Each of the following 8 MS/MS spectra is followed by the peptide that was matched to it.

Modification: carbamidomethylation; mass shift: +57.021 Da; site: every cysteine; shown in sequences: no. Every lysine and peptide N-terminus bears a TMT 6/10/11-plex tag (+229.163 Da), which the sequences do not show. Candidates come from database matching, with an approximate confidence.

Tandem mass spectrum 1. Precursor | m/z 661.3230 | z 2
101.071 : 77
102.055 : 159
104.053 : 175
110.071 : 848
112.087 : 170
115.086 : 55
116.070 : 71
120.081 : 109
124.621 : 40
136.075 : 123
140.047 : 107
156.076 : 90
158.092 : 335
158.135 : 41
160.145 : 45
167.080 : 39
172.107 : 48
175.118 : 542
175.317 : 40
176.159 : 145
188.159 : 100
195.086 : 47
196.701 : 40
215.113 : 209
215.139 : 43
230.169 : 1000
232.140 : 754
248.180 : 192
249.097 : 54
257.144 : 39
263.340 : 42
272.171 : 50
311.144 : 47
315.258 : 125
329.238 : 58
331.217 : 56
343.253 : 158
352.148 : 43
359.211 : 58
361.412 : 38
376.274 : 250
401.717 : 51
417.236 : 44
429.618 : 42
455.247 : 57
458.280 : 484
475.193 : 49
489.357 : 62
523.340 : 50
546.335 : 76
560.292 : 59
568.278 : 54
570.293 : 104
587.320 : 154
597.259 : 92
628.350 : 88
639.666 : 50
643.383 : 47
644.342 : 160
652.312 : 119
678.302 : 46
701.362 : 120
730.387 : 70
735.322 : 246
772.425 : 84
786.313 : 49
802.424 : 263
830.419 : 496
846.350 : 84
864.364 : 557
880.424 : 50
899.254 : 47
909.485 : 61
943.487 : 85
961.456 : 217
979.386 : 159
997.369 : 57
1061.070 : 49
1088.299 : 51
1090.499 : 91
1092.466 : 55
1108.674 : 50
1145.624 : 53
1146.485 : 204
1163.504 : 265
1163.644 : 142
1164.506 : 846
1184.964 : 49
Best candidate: IDEGWMEGR - 99%
Backbone bonds with an ion: 8 of 8
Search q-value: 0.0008
Precursor neutral mass: 1320.631 Da
Fragment matches: 175.118 y1; 232.140 y2; 678.302 y5; 735.322 y6; 864.364 y7; 979.386 y8; 343.253 b1; 458.280 b2; 587.320 b3; 644.342 b4; 830.419 b5; 961.456 b6; 1090.499 b7; 158.092 y1-NH3; 215.113 y2-NH3; 475.193 y4-NH3; 846.350 y7-H2O; 315.258 a1; 802.424 a5; 652.312 precursor-H2O^2; 102.055 immonium E; 104.053 immonium M; 112.087 immonium R-NH3; 230.169 intact tag

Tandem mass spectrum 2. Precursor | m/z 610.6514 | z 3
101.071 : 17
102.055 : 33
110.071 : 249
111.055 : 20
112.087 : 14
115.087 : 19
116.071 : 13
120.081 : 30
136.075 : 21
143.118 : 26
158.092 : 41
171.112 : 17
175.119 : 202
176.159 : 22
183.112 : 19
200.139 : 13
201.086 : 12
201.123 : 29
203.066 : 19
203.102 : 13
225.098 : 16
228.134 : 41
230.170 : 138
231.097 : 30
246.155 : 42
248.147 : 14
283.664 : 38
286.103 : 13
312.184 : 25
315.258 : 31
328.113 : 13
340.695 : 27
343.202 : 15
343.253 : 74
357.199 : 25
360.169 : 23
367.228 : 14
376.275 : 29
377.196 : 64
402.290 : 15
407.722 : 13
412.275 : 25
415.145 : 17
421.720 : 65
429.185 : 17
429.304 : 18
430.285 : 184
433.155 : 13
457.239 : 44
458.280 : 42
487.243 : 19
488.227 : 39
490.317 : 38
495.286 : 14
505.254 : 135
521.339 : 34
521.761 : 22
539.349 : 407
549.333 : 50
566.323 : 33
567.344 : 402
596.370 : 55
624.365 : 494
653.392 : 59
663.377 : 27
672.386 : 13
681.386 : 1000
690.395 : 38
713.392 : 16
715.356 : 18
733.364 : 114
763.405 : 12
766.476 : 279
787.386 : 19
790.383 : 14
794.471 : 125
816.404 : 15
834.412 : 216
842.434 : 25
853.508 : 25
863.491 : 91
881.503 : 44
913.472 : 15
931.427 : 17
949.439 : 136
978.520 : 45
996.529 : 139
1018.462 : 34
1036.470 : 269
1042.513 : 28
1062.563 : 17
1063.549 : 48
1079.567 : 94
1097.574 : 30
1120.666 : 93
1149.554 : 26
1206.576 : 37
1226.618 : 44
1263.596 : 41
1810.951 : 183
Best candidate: ISHGGLSDTEVQMAR - 99%
Backbone bonds with an ion: 14 of 14
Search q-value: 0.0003
Precursor neutral mass: 1828.932 Da
Fragment matches: 175.119 y1; 246.155 y2; 377.196 y3; 505.254 y4; 733.364 y6; 834.412 y7; 949.439 y8; 1036.470 y9; 1149.554 y10; 1206.576 y11; 1263.596 y12; 343.253 b1; 430.285 b2; 567.344 b3; 624.365 b4; 681.386 b5; 794.471 b6; 881.503 b7; 996.529 b8; 1097.574 b9; 1226.618 b10; 158.092 y1-NH3; 360.169 y3-NH3; 487.243 y4-H2O; 488.227 y4-NH3; 715.356 y6-H2O; 816.404 y7-H2O; 931.427 y8-H2O; 1018.462 y9-H2O; 412.275 b2-H2O; 549.333 b3-H2O; 663.377 b5-H2O; 863.491 b7-H2O; 978.520 b8-H2O; 1079.567 b9-H2O; 315.258 a1; 402.290 a2; 539.349 a3; 596.370 a4; 653.392 a5; 766.476 a6; 853.508 a7; 143.118 internal-GL-CO; 171.112 internal-GL; 183.112 internal-LS-H2O; 200.139 internal-VQ-CO; 201.123 internal-LS; 203.066 internal-SD; 203.102 internal-TE-CO; 225.098 internal-SH; 228.134 internal-VQ; 231.097 internal-TE; 433.155 internal-SDTE; 101.071 immonium Q; 102.055 immonium E; 110.071 immonium H; 112.087 immonium R-NH3; 230.170 intact tag

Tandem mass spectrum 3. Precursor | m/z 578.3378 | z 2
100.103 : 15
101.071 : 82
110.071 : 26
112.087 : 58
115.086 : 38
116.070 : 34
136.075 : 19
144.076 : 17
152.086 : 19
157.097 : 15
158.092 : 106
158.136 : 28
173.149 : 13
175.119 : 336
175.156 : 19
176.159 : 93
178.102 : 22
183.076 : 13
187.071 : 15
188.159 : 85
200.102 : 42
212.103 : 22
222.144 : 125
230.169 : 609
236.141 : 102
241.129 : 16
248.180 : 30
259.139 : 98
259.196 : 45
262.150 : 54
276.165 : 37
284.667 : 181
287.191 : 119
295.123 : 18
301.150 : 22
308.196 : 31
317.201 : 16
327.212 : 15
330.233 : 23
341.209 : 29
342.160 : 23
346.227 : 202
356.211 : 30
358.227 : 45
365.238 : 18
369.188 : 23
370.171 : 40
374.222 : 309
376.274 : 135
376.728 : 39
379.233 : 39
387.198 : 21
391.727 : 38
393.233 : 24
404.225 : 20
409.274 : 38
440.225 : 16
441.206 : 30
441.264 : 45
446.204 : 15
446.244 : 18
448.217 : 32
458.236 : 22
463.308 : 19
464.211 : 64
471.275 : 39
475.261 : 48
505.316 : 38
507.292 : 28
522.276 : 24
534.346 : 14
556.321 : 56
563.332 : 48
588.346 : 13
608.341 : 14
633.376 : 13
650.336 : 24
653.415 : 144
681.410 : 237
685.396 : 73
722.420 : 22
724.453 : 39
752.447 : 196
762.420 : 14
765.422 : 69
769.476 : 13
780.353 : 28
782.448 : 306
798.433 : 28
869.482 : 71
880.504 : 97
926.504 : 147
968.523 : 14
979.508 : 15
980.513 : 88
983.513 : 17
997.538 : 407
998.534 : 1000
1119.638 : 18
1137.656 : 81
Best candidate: GSPPIAQTR - 99%
Backbone bonds with an ion: 8 of 8
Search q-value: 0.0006
Precursor neutral mass: 1154.661 Da
Fragment matches: 175.119 y1; 276.165 y2; 404.225 y3; 475.261 y4; 588.346 y5; 685.396 y6; 782.448 y7; 391.727 y7^2; 869.482 y8; 287.191 b1; 374.222 b2; 471.275 b3; 681.410 b5; 752.447 b6; 880.504 b7; 158.092 y1-NH3; 259.139 y2-NH3; 387.198 y3-NH3; 458.236 y4-NH3; 765.422 y7-NH3; 356.211 b2-H2O; 259.196 a1; 346.227 a2; 653.415 a5; 724.453 a6; 301.150 internal-AQT; 308.196 internal-PPI; 379.233 internal-PPIA; 507.292 internal-PPIAQ; 608.341 internal-PPIAQT; 101.071 immonium Q; 112.087 immonium R-NH3; 230.169 intact tag

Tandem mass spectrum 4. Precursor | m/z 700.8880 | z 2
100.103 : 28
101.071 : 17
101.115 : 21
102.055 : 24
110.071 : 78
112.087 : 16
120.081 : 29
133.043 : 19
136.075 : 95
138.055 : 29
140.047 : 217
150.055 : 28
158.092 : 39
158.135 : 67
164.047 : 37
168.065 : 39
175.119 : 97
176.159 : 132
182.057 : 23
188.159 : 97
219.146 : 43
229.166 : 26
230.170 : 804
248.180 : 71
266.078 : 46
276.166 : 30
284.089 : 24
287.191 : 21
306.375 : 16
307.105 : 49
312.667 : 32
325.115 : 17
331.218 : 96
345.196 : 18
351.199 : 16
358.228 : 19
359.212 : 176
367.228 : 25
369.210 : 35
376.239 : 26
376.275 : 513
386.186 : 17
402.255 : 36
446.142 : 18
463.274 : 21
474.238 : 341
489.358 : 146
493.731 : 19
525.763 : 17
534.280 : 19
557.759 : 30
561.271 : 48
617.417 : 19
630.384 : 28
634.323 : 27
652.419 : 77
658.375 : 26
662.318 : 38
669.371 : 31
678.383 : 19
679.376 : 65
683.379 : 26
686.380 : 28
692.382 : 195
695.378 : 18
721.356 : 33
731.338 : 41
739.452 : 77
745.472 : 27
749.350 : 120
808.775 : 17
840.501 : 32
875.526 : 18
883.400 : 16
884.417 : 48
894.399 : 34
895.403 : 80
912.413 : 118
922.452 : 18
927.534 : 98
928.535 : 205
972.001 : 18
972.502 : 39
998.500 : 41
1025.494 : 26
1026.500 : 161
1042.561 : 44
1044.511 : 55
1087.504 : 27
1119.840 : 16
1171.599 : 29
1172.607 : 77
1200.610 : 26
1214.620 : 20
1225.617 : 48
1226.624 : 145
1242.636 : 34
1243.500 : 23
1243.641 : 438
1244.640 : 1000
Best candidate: EDSTSYIK - 99%
Backbone bonds with an ion: 7 of 7
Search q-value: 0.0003
Precursor neutral mass: 1399.761 Da
Fragment matches: 376.275 y1; 489.358 y2; 652.419 y3; 739.452 y4; 840.501 y5; 927.534 y6; 1042.561 y7; 359.212 b1; 474.238 b2; 561.271 b3; 662.318 b4; 749.350 b5; 912.413 b6; 1025.494 b7; 731.338 b5-H2O; 894.399 b6-H2O; 331.218 a1; 634.323 a4; 721.356 a5; 884.417 a6; 102.055 immonium E; 136.075 immonium Y; 230.170 intact tag

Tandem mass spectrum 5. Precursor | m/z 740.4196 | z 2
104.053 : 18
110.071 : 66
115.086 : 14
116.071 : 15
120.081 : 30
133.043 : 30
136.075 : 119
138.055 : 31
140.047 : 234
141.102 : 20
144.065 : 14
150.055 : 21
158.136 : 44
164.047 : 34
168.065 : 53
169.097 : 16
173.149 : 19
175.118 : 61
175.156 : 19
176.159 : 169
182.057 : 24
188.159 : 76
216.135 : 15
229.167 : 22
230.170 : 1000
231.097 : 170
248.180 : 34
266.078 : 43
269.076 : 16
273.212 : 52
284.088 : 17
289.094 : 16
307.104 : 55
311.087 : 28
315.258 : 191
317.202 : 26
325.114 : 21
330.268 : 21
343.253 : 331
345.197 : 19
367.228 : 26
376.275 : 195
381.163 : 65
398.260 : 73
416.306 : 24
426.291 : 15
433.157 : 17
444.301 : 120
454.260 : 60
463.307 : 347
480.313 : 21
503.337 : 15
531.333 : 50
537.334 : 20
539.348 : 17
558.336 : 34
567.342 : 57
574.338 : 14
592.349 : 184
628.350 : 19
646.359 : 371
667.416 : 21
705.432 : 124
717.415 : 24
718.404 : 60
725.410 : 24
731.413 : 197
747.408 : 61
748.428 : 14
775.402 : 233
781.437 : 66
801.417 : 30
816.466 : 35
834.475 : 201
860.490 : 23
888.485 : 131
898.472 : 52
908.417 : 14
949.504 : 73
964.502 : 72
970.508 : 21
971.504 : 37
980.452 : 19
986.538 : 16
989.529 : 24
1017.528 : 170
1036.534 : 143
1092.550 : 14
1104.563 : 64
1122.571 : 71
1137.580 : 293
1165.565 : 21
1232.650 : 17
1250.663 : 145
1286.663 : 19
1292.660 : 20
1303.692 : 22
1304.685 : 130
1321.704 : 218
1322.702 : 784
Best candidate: LTSDEIESK - 99%
Backbone bonds with an ion: 8 of 8
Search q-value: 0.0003
Precursor neutral mass: 1478.825 Da
Fragment matches: 376.275 y1; 463.307 y2; 592.349 y3; 705.432 y4; 834.475 y5; 949.504 y6; 1036.534 y7; 1137.580 y8; 343.253 b1; 444.301 b2; 531.333 b3; 646.359 b4; 775.402 b5; 888.485 b6; 1017.528 b7; 1104.563 b8; 574.338 y3-H2O; 816.466 y5-H2O; 426.291 b2-H2O; 628.350 b4-H2O; 315.258 a1; 416.306 a2; 503.337 a3; 747.408 a5; 860.490 a6; 989.529 a7; 731.413 precursor-H2O^2; 433.157 internal-TSDE; 230.170 intact tag

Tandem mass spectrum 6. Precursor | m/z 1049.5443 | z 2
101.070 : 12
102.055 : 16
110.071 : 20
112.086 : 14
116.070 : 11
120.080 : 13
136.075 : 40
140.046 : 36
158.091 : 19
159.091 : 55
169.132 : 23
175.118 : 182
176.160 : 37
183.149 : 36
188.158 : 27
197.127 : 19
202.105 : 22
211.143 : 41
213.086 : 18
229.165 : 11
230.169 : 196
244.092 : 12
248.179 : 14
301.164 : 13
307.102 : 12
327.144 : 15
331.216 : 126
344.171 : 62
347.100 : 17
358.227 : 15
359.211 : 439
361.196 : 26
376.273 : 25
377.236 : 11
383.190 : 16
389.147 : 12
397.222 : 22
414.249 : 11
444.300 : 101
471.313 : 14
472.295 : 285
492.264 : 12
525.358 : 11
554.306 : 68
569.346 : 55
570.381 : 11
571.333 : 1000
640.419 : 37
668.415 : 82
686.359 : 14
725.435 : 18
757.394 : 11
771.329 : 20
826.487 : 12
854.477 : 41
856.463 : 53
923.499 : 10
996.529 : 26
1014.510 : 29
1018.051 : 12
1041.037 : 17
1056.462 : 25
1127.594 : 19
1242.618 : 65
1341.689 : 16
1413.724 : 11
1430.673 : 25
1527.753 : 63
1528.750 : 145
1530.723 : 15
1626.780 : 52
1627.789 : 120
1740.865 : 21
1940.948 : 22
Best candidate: ELPVGECIDVADPLWR - 99%
Backbone bonds with an ion: 14 of 15
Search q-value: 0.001
Precursor neutral mass: 2097.074 Da
Fragment matches: 175.118 y1; 361.196 y2; 571.333 y4; 686.359 y5; 757.394 y6; 856.463 y7; 1430.673 y12; 1626.780 y14; 359.211 b1; 472.295 b2; 569.346 b3; 668.415 b4; 725.435 b5; 854.477 b6; 1014.510 b7; 1127.594 b8; 1242.618 b9; 1341.689 b10; 1527.753 b12; 158.091 y1-NH3; 344.171 y2-NH3; 554.306 y4-NH3; 331.216 a1; 444.300 a2; 640.419 a4; 826.487 a6; 1041.037 precursor-NH3^2; 169.132 internal-PV-CO; 183.149 internal-LP-CO; 197.127 internal-PV; 211.143 internal-LP; 213.086 internal-DP; 347.100 internal-GEC; 383.190 internal-PVGE; 389.147 internal-CID; 397.222 internal-PLW; 102.055 immonium E; 112.086 immonium R-NH3; 159.091 immonium W; 230.169 intact tag

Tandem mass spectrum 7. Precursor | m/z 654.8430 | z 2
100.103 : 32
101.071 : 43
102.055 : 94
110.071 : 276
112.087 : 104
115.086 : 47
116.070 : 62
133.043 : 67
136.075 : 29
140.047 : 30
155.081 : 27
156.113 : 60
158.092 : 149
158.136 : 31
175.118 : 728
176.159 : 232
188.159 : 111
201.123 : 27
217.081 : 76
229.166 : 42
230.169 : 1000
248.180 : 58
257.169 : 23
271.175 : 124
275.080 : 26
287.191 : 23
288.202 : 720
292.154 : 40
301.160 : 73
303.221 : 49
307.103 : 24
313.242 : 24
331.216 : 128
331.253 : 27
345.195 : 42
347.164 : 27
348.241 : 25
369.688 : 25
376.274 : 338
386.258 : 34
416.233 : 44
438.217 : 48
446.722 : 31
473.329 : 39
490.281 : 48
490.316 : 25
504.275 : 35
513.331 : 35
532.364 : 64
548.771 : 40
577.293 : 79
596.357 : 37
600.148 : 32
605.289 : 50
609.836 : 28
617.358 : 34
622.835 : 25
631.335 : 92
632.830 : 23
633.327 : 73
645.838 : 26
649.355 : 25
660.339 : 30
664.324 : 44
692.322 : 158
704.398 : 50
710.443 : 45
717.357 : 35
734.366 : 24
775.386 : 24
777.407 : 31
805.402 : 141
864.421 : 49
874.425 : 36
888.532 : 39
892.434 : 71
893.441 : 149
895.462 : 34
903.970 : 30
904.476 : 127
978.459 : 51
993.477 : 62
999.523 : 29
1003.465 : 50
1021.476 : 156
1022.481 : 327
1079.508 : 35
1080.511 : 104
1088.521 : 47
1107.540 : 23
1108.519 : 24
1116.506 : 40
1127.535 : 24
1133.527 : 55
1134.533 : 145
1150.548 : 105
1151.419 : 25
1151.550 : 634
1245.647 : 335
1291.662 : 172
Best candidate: TNCSLSELR - 99%
Backbone bonds with an ion: 8 of 8
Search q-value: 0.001
Precursor neutral mass: 1307.671 Da
Fragment matches: 175.118 y1; 288.202 y2; 504.275 y4; 617.358 y5; 864.421 y7; 978.459 y8; 331.216 b1; 605.289 b3; 692.322 b4; 805.402 b5; 892.434 b6; 1021.476 b7; 158.092 y1-NH3; 271.175 y2-NH3; 874.425 b6-H2O; 1003.465 b7-H2O; 303.221 a1; 577.293 a3; 664.324 a4; 777.407 a5; 993.477 a7; 645.838 precursor-H2O^2; 102.055 immonium E; 112.087 immonium R-NH3; 133.043 immonium C(cam); 230.169 intact tag

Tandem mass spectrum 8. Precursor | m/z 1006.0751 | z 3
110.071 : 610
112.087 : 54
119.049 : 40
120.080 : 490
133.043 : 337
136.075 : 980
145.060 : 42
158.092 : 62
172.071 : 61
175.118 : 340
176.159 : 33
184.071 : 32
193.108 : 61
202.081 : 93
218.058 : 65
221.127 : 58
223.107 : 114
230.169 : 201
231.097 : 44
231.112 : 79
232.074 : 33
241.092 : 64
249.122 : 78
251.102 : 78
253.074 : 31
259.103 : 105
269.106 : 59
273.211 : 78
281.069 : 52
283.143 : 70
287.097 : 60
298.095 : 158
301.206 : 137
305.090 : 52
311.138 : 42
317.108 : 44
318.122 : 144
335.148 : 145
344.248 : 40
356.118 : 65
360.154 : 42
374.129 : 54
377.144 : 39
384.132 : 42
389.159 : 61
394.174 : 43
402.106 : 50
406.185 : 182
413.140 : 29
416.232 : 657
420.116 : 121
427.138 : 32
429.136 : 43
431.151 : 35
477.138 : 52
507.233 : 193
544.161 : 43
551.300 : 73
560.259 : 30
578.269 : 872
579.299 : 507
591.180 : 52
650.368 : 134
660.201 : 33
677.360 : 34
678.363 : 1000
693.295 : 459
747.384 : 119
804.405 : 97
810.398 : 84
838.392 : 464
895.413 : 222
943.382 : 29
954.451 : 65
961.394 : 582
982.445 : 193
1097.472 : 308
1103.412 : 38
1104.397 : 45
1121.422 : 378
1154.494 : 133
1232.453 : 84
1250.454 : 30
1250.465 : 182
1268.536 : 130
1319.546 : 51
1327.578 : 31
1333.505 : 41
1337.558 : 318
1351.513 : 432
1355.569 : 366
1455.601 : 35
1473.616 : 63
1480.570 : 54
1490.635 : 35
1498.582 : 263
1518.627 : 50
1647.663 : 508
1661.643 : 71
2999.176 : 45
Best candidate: ADYVCGSDGNSYFTECHMDATACR - 99%
Backbone bonds with an ion: 22 of 23
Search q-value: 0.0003
Precursor neutral mass: 3015.203 Da
Fragment matches: 175.118 y1; 335.148 y2; 406.185 y3; 507.233 y4; 578.269 y5; 693.295 y6; 961.394 y8; 1121.422 y9; 1250.465 y10; 1351.513 y11; 1498.582 y12; 1661.643 y13; 301.206 b1; 416.232 b2; 579.299 b3; 678.363 b4; 838.392 b5; 895.413 b6; 982.445 b7; 1097.472 b8; 1154.494 b9; 1268.536 b10; 1355.569 b11; 1518.627 b12; 158.092 y1-NH3; 318.122 y2-NH3; 389.159 y3-NH3; 560.259 y5-H2O; 943.382 y8-H2O; 1103.412 y9-H2O; 1104.397 y9-NH3; 1232.453 y10-H2O; 1333.505 y11-H2O; 1480.570 y12-H2O; 1337.558 b11-H2O; 273.211 a1; 551.300 a3; 650.368 a4; 810.398 a5; 954.451 a7; 1327.578 a11; 1490.635 a12; 145.060 internal-GS; 172.071 internal-GN; 184.071 internal-NS-H2O; 202.081 internal-NS; 218.058 internal-CG; 221.127 internal-FT-CO; 223.107 internal-SY-CO; 231.097 internal-TE; 231.112 internal-FT-H2O; 232.074 internal-AC; 241.092 internal-GNS-H2O; 249.122 internal-FT; 251.102 internal-SY; 259.103 internal-GNS; 269.106 internal-HM; 283.143 internal-YF-CO; 287.097 internal-DGN; 298.095 internal-CH; 305.090 internal-CGS; 311.138 internal-YF; 317.108 internal-GSDG; 374.129 internal-SDGN; 384.132 internal-HMD; 420.116 internal-CGSD; 427.138 internal-ECH; 429.136 internal-CHM; 544.161 internal-CHMD; 110.071 immonium H; 112.087 immonium R-NH3; 120.080 immonium F; 133.043 immonium C(cam); 136.075 immonium Y; 230.169 intact tag

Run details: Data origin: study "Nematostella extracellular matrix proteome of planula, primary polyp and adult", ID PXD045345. Organism: Nematostella vectensis. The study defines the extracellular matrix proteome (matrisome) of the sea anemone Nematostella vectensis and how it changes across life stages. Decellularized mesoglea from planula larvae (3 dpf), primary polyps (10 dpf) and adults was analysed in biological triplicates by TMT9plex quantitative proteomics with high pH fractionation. The digestion used trypsin. The instrument used was Q Exactive.